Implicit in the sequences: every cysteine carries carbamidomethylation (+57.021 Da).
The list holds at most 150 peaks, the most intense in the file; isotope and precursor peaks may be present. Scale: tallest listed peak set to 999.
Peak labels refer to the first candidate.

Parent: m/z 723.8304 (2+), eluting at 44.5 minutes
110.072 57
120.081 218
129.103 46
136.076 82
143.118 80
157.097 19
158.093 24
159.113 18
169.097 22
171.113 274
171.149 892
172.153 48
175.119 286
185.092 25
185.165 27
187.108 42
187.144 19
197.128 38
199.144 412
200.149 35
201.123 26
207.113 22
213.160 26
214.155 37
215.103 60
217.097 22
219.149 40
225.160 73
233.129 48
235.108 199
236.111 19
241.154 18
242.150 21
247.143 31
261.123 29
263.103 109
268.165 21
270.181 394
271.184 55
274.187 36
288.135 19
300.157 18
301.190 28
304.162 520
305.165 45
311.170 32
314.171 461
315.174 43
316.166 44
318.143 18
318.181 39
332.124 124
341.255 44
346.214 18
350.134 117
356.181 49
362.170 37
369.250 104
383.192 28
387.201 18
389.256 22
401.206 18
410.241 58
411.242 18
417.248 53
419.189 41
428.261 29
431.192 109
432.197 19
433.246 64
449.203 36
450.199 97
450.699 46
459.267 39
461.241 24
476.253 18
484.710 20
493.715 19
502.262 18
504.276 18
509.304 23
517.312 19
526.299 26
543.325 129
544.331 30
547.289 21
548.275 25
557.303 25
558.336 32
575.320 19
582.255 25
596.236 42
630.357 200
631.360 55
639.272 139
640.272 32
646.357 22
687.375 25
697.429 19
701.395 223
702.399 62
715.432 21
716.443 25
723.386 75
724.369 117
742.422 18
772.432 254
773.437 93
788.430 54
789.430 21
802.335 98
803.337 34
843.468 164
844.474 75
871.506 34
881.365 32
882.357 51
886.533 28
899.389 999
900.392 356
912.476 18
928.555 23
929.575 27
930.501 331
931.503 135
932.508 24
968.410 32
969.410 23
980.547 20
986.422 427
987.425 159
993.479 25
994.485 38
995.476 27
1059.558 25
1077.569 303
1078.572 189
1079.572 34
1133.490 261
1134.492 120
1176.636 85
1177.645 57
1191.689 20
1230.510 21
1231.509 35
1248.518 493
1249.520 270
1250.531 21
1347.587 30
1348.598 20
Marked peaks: 120.08 immonium F, 136.08 immonium Y, 157.10 internal SP-CO, 158.09 y1-NH3, 171.15 a2, 172.15 a2 isotope, 175.12 y1, 185.09 internal SP, 187.11 internal VD-CO, 199.14 b2, 200.15 b2 isotope, 207.11 internal FS-CO, 215.10 internal VD, 217.10 internal FS-H2O, 233.13 internal PY-CO, 235.11 internal FS, 236.11 internal FS isotope, 261.12 internal PY, 263.10 internal DF, 304.16 y2, 305.17 y2 isotope, 314.17 b3, 315.17 b3 isotope, 318.14 internal PYG, 332.12 internal DFS-H2O, 350.13 internal DFS, 362.17 internal VDF, 419.19 y3, 433.25 a4, 449.20 internal VDFS, 450.20 y7++, 450.70 y7++ isotope, 461.24 b4, 484.71 y8-H2O++, 493.72 y8++, 548.28 b5, 582.26 y4, 596.24 internal PYGYD, 639.27 y5, 640.27 y5 isotope, 802.34 y6, 803.34 y6 isotope, 882.36 y7-NH3, 899.39 y7, 900.39 y7 isotope, 968.41 y8-H2O, 969.41 y8-H2O isotope, 986.42 y8, 987.43 y8 isotope, 1133.49 y9, 1134.49 y9 isotope, 1230.51 y10-H2O, 1248.52 y10, 1249.52 y10 isotope, 1250.53 y10 2nd isotope, 1347.59 y11, 1348.60 y11 isotope
Match: VVDFSPYGYDER (0.99)
PTMs: none
Elemental formula: C66H91N15O22
Mass error: -0.0 ppm
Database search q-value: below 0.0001
Protein: Polysaccharide biosynthesis protein with aminopeptidase-like domain (FRAAL6242, Q0RCG0)
Residues: 322-333
Likely also present: AVVVFSAAASPATVR, charge 2, m/z 723.41; its peaks: 171.11 b2, 270.18 b3, 274.19 y2, 369.25 b4, 543.33 y5, 630.36 y6, 701.40 y7, 772.43 y8, 843.47 y9, 930.50 y10, 1077.57 y11, 1176.64 y12

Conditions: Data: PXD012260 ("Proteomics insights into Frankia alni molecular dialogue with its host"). The sample originates from Frankia alni ACN14a. The sample: strain: ACN14a. The protein sample was treated with trypsin for digestion. What were the spectra measured on? Q Exactive.